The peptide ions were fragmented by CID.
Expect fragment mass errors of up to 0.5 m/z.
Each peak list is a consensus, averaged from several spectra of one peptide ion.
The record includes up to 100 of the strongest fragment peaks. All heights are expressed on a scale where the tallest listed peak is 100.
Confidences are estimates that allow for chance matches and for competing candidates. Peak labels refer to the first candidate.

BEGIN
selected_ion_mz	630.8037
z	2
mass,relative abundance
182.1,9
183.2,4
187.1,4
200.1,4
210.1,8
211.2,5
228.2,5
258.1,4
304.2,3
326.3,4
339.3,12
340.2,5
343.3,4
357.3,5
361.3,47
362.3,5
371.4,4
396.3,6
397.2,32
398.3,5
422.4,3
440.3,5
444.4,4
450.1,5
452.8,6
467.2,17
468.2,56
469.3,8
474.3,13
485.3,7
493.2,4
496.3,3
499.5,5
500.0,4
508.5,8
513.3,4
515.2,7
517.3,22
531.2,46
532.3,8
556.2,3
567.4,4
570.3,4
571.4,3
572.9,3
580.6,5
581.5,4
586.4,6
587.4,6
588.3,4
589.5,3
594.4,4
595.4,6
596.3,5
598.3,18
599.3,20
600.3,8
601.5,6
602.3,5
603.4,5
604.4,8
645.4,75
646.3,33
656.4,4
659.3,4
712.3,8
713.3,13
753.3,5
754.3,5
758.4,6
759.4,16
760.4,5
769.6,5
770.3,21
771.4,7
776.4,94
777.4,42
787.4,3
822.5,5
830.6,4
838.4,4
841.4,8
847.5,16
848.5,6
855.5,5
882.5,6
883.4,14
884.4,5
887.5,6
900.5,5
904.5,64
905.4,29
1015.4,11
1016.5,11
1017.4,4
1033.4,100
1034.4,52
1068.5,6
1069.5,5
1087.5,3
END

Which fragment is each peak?
304.2 (y2), 361.3 (y3), 474.3 (y4), 531.2 (y5), 645.4 (y6), 776.4 (y7), 847.5 (y8), 904.5 (y9), 1033.4 (y10), 517.3 (y10++), 228.2 (b2), 357.3 (b3), 485.3 (b5), 787.4 (b8), 900.5 (b9), 513.3 (y5-H2O), 758.4 (y7-H2O), 210.1 (b2-H2O), 339.3 (b3-H2O), 396.3 (b4-H2O), 397.2 (b4-NH3), 467.2 (b5-H2O), 468.2 (b5-NH3), 598.3 (b6-H2O), 599.3 (b6-NH3), 712.3 (b7-H2O), 713.3 (b7-NH3), 770.3 (b8-NH3), 882.5 (b9-H2O), 883.4 (b9-NH3), 1068.5 (b11-H2O), 200.1 (a2), 759.4 (y7-NH3 or a8), 362.3 (y3 isotope), 398.3 (b4-NH3 isotope), 469.3 (b5-NH3 isotope), 532.3 (y5 isotope), 600.3 (b6-NH3 isotope), 646.3 (y6 isotope), 771.4 (b8-NH3 isotope), 777.4 (y7 isotope), 848.5 (y8 isotope), 884.4 (b9-NH3 isotope), 905.4 (y9 isotope), 1034.4 (y10 isotope)

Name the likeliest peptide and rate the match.
QVEGAMNGIGER - 0.99

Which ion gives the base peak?
The peak at m/z 1033.4 comes from y10, that is, the last 10 residues (EGAMNGIGER), charge 1+.

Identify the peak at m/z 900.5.
m/z 900.5 represents b9, namely the first 9 residues (QVEGAMNGI), charge 1+.